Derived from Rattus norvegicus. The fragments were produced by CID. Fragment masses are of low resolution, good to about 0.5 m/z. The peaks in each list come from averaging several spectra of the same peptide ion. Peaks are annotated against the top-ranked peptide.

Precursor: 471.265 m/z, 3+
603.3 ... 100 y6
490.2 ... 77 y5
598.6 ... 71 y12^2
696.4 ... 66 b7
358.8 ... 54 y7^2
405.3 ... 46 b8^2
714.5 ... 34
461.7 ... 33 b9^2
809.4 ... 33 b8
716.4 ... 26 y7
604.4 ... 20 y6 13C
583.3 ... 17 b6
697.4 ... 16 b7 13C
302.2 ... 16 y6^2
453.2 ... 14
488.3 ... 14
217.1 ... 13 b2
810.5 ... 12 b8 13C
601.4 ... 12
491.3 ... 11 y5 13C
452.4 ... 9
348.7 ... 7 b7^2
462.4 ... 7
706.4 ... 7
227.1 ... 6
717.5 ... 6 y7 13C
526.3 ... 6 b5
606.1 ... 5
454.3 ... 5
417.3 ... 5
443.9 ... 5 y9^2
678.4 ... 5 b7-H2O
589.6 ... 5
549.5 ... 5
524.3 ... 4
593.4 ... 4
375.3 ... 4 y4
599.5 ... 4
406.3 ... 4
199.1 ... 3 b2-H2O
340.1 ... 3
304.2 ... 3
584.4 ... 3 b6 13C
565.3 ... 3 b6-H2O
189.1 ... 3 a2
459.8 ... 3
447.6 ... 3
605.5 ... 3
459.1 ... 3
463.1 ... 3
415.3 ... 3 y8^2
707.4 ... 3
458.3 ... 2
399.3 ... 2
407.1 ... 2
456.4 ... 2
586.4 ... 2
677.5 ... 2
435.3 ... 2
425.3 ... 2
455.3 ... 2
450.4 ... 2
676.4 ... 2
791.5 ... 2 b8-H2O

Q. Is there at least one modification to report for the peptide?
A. No, none.

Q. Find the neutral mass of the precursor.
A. The neutral mass is 1410.773 Da, from (m/z − 1.00728) × 3.

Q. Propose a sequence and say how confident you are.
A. SEPLVGIILDNGGK, 0.99

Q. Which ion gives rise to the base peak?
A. The peak at m/z 603.3 is the ion y6, which here means the last 6 residues (LDNGGK), charge 1+.

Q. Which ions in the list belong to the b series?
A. b2, b5, b6, b7, b8 and b9.